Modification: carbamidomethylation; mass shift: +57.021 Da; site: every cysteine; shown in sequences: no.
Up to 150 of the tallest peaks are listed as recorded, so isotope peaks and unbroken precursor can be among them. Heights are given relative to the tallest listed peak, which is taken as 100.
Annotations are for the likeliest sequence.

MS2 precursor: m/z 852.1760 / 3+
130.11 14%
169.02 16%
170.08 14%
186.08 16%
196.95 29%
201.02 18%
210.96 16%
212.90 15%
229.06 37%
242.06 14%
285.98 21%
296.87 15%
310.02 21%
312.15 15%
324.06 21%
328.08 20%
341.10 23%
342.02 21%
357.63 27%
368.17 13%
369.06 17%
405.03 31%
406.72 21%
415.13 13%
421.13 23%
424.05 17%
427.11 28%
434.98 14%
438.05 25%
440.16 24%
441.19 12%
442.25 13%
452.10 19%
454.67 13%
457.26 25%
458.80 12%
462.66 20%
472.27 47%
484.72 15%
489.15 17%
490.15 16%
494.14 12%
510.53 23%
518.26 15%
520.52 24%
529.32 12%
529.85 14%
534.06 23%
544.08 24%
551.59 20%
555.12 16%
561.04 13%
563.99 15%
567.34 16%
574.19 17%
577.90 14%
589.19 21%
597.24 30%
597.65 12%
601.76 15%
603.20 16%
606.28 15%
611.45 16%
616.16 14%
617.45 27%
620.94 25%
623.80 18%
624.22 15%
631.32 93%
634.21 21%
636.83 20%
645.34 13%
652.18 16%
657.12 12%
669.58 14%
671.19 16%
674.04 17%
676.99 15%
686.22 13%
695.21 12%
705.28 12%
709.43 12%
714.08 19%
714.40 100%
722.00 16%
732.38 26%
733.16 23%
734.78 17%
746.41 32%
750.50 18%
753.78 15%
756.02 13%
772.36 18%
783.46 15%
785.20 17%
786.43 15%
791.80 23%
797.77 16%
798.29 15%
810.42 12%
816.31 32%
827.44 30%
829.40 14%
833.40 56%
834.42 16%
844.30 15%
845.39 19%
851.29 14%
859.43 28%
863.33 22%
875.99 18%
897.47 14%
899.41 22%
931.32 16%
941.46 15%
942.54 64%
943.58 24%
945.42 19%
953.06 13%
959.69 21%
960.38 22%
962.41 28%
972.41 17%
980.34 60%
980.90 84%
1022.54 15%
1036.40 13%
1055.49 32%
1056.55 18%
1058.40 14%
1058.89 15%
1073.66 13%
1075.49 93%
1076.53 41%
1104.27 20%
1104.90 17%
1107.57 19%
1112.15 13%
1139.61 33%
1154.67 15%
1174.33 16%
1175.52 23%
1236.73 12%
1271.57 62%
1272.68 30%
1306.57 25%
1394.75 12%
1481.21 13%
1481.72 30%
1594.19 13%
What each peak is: 631.32 y6+, 1075.49 y10+, 1271.57 y12+, 833.40 y8+, 1076.53 y10+ isotope, 229.06 b2+, 1055.49 b10-H2O+, 746.41 b7+, 1272.68 y12+ isotope, 1481.72 y14+, 859.43 b8+, 962.41 y9+, 732.38 y7+, 791.80 y15++, 421.13 b4-H2O+, 324.06 b3-H2O+, 945.42 y9-NH3+, 1056.55 b10-H2O+ isotope, 201.02 a2+, 574.19 y5+, 834.42 y8+ isotope, 518.26 b5-H2O+, 242.06 y2-H2O+, 1073.66 b10+, 442.25 y4-H2O+
ID: VELPPPLLLTPLPVLETTGNSLLK (confident, 99%)
Modified residues: none
Molecular formula: C120H204N26O34
Calculated mass: 2553.5033 Da
Explained intensity: 24%
Cleavages seen: 12 of 23
From protein: DUF1997 domain-containing protein (Tery_0479, Q118Y9)
Neutral mass: 2553.506 Da
Stretches of unproven order: V1-E2, L3-L7, P11-L12, P13-V14, N20-K24

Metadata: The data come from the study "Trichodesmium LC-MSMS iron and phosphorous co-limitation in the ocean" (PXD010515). This one is from Trichodesmium erythraeum IMS101. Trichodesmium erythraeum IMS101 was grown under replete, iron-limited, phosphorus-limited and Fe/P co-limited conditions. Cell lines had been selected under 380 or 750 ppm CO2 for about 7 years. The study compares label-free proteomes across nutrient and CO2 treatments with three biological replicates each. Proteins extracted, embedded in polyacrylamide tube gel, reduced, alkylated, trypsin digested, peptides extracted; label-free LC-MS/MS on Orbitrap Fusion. Experimental condition: strain: IMS101. Protein cleavage by trypsin. Which instrument? Orbitrap Fusion. The fragment scans are low resolution (about ±0.5 m/z).